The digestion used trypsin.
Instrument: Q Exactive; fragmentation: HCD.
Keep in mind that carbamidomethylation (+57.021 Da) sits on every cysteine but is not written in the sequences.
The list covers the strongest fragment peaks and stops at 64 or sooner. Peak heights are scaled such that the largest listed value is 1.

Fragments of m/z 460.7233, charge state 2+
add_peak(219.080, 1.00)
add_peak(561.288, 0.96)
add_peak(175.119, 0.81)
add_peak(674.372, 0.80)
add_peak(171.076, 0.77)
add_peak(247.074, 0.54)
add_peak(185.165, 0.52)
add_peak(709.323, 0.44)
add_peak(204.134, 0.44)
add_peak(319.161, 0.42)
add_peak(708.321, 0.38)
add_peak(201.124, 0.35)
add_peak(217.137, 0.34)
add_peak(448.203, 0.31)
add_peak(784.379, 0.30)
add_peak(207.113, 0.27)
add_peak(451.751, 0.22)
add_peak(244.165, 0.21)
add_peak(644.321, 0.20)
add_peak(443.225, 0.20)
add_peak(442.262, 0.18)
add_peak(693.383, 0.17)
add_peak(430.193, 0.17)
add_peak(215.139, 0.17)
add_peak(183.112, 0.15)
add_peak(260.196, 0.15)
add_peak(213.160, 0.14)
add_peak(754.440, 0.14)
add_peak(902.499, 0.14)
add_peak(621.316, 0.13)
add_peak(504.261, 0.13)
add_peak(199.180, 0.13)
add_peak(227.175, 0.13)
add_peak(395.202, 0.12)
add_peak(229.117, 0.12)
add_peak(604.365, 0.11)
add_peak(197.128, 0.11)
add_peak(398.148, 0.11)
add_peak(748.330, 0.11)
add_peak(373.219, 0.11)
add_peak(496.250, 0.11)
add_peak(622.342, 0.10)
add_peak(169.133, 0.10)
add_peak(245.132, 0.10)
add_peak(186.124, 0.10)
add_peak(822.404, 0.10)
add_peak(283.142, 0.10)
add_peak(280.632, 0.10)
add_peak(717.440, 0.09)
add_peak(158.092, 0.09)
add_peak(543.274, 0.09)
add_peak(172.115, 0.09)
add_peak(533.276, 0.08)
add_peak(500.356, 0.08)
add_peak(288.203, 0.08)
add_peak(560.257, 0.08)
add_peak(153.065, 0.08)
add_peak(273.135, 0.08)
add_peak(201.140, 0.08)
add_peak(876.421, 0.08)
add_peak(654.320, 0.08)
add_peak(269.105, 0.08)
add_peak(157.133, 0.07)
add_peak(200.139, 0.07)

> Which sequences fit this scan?
DMILEDGK [very high]

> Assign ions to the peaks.
m/z 186.124: y2-H2O
m/z 204.134: y2
m/z 219.080: a2
m/z 247.074: b2
m/z 319.161: y3
m/z 430.193: y4-H2O
m/z 448.203: y4
m/z 543.274: y5-H2O
m/z 561.288: y5
m/z 674.372: y6
Further peaks fit a co-eluting peptide: VEEFKEDMPTR (3+), giving y1 175.119, b2 229.117, y3 373.219, y4 504.261, y6 748.330, y7 876.421